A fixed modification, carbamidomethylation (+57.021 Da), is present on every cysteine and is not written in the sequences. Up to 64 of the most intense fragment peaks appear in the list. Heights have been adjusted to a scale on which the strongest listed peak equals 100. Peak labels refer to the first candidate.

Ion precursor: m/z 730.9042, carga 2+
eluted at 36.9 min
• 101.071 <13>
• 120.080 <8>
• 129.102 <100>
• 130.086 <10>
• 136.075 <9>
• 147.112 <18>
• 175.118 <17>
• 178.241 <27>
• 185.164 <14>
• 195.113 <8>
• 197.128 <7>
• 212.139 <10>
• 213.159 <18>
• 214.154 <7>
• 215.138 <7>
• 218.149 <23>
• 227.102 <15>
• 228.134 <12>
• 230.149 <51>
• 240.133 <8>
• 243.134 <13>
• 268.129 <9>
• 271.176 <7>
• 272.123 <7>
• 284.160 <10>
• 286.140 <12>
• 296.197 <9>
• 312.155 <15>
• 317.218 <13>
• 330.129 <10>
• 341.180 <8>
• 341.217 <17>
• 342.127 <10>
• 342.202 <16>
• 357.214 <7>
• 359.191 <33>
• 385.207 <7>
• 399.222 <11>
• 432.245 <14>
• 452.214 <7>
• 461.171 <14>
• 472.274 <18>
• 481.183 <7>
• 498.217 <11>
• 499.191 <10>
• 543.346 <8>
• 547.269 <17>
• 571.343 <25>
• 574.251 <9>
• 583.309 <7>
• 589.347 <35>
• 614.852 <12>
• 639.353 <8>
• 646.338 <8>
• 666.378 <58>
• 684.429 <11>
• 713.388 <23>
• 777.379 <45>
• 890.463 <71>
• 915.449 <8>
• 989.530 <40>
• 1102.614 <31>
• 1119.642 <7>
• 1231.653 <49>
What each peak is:
129.102,y1-18
890.463,y8
230.149,b2
1231.653,y11
777.379,y7
989.530,y9
359.191,b3
1102.614,y10
571.343,b5
218.149,y2
213.159,int(LV)
147.112,y1
472.274,b4
547.269,y5
342.202,int(ELV)
461.171,int(MVDD)
185.164,int(LV-28)
432.245,y4
317.218,y3
243.134,int(EL)
286.140,int(DVA)
684.429,b6
212.139,b2-18
330.129,int(VDD)
130.086,y1-17
341.180,b3-18
646.338,y6
543.346,a5
215.138,int(EL-28)
Candidate: TKELVIMVDDVAK [near certain, 99%]
Mods: none | Backbone bonds with an ion: 11 of 12 | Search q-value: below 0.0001 | Precursor neutral mass: 1459.794 Da | Order not fixed by the main ion series: T1-K2

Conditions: The sample analysed here came from Prevotella intermedia ATCC 25611 = DSM 20706. Sample details: strain: ATCC 25611; medium: brain-heart infusion and tryptic soy broth with hemin, vitamin K and cysteine; time: 24 h growth. The peptides result from digestion with trypsin. Recorded on Orbitrap Fusion Lumos.